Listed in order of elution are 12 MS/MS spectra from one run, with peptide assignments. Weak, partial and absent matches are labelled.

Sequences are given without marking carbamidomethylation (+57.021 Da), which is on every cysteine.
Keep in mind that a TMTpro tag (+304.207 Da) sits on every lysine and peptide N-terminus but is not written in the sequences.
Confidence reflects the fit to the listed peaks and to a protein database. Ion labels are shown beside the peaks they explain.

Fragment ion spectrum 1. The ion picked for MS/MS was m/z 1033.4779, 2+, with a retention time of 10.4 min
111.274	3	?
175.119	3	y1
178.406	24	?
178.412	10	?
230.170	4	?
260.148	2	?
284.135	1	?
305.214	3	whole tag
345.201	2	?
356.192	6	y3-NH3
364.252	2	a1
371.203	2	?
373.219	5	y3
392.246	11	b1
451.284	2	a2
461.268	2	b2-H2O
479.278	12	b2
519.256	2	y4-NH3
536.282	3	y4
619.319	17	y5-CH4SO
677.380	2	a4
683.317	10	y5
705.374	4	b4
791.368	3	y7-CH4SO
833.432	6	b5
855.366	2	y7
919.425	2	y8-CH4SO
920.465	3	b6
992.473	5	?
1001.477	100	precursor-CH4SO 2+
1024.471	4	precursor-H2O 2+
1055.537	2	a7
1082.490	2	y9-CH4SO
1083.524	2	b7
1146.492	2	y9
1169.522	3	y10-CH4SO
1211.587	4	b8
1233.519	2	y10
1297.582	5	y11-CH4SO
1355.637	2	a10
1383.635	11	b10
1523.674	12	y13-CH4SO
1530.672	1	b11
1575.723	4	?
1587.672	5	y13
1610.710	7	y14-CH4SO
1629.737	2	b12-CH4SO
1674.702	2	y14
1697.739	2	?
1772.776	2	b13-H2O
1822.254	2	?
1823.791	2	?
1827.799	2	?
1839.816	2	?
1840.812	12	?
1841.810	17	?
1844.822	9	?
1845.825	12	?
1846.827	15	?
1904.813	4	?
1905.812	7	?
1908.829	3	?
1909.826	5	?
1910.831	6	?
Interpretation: SSPEQSYQGDM[Oxidation]YPTR
ID confidence: 0.99
Organism: Homo sapiens

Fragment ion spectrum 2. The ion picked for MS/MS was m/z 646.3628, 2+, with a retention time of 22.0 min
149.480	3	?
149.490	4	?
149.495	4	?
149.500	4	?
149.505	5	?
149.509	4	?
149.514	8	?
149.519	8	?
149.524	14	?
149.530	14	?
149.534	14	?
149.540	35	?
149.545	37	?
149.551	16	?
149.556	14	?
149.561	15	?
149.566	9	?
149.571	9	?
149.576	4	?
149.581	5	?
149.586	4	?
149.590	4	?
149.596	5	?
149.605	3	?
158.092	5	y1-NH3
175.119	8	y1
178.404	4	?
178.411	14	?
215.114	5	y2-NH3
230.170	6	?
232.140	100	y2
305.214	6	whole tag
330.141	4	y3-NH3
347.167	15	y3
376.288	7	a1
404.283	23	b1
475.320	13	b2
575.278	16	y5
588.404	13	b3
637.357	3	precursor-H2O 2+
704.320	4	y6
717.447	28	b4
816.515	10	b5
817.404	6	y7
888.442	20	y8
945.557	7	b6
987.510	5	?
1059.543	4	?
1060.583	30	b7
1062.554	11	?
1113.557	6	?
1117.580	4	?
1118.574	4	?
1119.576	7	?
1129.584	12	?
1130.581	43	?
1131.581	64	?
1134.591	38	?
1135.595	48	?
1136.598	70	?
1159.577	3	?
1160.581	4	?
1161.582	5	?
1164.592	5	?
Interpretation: VALEVEDGR
ID confidence: 0.99

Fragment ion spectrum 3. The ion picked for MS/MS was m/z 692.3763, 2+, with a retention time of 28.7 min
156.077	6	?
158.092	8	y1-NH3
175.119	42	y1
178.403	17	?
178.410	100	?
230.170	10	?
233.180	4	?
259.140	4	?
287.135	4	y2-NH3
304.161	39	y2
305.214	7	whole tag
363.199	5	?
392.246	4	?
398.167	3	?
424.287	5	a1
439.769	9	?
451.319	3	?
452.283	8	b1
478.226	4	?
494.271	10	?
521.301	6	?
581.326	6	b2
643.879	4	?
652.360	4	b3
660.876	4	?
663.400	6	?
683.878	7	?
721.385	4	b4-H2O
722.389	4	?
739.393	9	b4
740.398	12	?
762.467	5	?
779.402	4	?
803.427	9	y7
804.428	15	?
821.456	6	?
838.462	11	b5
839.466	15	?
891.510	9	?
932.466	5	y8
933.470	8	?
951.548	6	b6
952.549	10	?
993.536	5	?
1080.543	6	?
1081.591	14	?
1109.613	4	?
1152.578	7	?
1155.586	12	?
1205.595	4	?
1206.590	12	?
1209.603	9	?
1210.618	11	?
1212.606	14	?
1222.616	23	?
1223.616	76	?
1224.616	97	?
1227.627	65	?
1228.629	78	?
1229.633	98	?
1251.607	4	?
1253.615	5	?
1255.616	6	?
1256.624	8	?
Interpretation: FEASVIEER
ID confidence: 0.99
Organism: Homo sapiens

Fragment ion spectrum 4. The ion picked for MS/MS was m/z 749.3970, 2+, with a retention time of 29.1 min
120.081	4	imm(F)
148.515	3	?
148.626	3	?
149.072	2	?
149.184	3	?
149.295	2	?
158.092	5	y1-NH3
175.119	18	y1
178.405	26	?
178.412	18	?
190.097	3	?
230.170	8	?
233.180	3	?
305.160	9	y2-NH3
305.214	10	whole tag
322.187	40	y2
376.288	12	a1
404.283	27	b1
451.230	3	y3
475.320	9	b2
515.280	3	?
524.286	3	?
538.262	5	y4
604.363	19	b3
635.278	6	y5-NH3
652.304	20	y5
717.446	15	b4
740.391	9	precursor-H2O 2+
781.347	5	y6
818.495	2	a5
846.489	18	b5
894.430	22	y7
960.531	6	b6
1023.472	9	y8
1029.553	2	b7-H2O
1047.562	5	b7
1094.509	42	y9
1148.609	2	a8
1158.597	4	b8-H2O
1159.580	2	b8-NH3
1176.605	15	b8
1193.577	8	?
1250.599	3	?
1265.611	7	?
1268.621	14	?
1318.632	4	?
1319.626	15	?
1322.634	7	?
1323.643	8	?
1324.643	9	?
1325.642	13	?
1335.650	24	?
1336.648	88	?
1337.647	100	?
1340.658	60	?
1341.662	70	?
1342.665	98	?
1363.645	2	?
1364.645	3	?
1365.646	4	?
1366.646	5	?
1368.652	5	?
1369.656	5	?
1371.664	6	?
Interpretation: VAELENSEFR
ID confidence: 0.99
Organism: Homo sapiens

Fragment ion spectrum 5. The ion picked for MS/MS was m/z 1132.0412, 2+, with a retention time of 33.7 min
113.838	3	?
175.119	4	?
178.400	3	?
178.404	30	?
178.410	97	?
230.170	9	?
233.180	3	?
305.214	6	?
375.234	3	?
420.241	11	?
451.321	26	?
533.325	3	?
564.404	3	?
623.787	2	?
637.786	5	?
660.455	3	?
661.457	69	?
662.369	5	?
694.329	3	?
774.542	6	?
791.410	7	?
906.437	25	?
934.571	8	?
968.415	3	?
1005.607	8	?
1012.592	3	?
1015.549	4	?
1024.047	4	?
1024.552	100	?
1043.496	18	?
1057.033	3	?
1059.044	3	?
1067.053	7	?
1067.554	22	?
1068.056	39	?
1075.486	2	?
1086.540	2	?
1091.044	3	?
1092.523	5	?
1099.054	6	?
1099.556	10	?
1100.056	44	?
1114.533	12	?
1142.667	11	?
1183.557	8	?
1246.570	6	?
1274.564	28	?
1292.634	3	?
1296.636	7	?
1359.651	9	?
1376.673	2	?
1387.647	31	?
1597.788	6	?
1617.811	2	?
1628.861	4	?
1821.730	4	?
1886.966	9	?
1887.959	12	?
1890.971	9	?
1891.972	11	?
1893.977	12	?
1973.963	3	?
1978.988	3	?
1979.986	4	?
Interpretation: not identified

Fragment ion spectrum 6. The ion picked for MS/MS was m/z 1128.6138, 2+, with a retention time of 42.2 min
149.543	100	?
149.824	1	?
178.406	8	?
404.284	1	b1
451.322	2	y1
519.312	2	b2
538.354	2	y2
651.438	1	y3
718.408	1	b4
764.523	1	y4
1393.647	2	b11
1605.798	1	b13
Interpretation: VDAQSSAGEEDVLLSK
ID confidence: 0.90
Organism: Homo sapiens

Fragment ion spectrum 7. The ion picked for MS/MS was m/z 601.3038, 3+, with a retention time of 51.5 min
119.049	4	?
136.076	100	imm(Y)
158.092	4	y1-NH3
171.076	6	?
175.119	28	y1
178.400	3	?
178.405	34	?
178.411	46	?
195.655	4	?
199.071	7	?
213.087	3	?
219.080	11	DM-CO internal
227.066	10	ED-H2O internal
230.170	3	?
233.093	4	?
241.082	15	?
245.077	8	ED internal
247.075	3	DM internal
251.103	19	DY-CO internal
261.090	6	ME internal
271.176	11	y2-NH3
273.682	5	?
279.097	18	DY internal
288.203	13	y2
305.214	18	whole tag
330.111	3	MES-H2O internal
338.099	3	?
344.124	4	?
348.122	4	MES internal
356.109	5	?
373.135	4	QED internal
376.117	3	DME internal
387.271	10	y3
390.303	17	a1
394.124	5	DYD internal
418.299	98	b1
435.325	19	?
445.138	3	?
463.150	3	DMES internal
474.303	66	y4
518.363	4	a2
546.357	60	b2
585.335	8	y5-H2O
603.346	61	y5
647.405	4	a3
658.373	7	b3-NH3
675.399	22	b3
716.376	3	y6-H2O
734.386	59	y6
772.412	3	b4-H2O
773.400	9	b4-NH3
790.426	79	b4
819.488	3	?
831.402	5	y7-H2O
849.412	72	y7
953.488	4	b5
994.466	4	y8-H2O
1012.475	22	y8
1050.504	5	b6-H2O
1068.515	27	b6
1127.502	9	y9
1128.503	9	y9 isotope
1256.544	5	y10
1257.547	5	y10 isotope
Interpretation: LQEDYDMESVLR
ID confidence: 0.99
Organism: Homo sapiens

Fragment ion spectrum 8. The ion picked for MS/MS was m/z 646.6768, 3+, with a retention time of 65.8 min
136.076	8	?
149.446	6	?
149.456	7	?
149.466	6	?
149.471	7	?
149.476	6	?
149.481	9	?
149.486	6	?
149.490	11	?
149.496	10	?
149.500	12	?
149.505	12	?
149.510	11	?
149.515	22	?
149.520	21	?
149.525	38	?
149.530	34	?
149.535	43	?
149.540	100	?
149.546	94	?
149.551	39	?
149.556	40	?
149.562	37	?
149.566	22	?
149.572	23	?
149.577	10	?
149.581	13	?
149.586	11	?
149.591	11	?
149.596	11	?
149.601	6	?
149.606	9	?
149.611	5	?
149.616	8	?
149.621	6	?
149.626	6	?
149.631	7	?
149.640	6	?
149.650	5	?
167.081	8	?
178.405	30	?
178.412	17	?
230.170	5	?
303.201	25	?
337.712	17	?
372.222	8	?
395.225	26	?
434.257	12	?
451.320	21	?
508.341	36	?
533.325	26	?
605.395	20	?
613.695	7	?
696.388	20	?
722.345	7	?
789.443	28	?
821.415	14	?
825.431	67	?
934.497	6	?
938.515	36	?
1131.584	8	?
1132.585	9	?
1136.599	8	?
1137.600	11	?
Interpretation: unidentified

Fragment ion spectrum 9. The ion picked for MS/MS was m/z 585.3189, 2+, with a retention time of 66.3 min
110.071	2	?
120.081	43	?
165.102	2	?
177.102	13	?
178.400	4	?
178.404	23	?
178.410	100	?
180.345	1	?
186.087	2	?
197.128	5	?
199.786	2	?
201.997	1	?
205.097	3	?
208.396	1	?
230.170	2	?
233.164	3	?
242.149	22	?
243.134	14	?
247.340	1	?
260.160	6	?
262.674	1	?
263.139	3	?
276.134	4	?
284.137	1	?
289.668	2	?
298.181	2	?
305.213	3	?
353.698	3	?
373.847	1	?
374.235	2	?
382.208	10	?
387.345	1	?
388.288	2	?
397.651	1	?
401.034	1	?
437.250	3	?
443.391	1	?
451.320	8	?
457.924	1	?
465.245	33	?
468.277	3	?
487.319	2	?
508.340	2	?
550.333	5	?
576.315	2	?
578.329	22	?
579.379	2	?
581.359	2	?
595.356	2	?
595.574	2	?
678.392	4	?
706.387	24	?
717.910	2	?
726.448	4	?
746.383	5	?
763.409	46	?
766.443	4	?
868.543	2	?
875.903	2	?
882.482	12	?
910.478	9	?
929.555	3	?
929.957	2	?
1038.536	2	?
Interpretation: unassigned

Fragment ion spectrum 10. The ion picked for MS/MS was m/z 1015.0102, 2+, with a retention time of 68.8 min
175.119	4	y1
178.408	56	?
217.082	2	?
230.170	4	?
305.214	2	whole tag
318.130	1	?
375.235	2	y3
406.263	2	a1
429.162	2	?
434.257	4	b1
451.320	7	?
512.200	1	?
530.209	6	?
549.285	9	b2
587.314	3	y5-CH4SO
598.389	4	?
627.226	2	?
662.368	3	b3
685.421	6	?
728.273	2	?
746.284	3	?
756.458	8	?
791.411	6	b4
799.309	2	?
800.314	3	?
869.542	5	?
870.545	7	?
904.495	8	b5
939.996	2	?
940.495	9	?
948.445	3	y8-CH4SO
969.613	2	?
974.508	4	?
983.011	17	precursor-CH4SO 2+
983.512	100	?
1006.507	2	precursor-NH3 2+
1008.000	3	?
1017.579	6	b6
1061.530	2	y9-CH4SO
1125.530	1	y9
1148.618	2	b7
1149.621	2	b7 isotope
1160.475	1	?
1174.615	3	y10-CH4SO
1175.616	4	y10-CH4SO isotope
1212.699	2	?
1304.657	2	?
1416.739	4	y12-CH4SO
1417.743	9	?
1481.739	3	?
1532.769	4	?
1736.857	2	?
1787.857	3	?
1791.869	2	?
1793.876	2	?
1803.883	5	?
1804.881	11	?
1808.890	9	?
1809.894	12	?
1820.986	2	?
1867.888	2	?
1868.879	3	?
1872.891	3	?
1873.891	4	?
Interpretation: EDLELIMTEM[Oxidation]EISR
ID confidence: 0.85
Competing matches: EDLELIM[Oxidation]TEMEISR (0.05)
Organism: Homo sapiens

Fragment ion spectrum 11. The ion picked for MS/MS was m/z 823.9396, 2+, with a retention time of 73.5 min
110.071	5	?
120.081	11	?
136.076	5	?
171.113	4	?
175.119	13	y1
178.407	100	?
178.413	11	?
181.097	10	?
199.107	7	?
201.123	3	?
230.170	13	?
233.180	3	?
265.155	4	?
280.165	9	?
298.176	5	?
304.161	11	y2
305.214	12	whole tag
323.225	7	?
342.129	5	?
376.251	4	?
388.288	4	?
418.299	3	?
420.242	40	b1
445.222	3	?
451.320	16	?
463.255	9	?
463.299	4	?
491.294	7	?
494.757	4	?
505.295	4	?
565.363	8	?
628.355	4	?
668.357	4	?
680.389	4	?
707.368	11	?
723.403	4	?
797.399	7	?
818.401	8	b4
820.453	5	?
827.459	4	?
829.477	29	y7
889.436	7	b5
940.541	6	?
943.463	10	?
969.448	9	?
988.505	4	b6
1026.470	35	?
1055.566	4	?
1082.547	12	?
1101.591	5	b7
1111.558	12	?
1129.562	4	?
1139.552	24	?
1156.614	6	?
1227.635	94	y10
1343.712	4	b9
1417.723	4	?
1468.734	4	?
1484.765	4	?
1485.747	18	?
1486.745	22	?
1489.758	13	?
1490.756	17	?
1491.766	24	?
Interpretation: DPWDAVLLEER
ID confidence: 0.99
Organism: Homo sapiens
Looks chimeric with: WTDLFDNK (2+), giving y1 at 451.320; y2 at 565.363; y3 at 680.389; b3 at 707.368; b4 at 820.453; y4 at 827.459; y5 at 940.541; y6 at 1055.566; b6 at 1082.547; y7 at 1156.614

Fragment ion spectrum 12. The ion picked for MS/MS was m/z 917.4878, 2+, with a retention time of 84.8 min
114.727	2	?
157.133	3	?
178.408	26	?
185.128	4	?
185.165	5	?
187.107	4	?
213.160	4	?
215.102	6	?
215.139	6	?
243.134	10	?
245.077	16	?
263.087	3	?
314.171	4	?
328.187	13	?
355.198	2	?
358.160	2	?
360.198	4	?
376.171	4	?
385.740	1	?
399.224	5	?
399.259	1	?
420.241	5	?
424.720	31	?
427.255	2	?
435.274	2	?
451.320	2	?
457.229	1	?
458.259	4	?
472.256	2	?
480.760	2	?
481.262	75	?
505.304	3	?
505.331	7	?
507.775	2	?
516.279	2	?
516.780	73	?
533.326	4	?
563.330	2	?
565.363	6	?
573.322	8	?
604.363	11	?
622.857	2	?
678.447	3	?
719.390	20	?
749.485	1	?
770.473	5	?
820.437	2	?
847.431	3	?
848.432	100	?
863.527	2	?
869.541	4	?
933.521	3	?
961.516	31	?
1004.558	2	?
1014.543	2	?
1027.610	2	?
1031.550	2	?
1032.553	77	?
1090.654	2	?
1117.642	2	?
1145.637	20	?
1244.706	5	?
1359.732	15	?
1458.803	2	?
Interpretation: unknown
Seems to contain ions of: TVPPAVTGITFLSGGQSEEEASINLNAINK (4+), giving y1 at 451.320; b2 at 505.331; y2 at 565.363; y3 at 678.447; y4 at 749.485; b5 at 770.473; y5 at 863.527; b6 at 869.541; b8 at 1027.610; y7 at 1090.654

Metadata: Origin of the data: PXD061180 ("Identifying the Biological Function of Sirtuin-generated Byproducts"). Source organism: Homo sapiens. Sample details: strain: HCT116; material: cell lysate; extract: soluble fraction after 48-58 °C heat gradient; multiplexed treatments: water control, O-acetyl-ADP-ribose, ADP-ribose, nicotinamide, NAD, AMP (1 mM each). The enzyme used for digestion was trypsin. Instrument = Orbitrap Fusion Lumos; fragmentation = HCD.